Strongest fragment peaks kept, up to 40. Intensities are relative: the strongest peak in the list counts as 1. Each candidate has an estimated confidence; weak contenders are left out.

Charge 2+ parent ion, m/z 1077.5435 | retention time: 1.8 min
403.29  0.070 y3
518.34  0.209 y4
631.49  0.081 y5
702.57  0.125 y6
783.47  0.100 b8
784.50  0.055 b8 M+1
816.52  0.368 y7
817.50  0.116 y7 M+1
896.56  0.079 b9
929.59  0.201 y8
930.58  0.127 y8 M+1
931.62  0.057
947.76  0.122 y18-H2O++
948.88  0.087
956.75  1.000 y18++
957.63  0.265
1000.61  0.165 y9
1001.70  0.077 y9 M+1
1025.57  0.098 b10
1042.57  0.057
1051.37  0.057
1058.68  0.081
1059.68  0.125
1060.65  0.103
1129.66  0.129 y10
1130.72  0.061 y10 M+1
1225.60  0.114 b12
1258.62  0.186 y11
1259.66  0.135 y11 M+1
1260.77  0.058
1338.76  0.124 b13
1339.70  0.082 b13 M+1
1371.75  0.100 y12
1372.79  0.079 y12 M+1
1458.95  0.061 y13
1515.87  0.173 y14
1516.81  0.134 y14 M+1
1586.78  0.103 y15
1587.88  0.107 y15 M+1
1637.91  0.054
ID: EIPQ(+0.98)VAGSLEEALNALDLDR (90%)
PTMs: deamidation on Q4 | Monoisotopic mass: 2153.0852 Da | Error: -5.9 ppm | Explained intensity: 83% | Bonds covered: 14 of 19 | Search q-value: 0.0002 | Residues the ladder does not order: E1-I2, P3-V5, L18-R20

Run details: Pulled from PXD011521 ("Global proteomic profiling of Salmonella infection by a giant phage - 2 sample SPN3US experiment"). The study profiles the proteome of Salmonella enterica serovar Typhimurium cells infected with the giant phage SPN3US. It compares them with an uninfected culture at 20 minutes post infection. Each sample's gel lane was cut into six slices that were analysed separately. The peptides come from proteins digested with trypsin. The mass spectrometer was LTQ Orbitrap Velos. The fragment scans are low resolution (about ±0.5 m/z).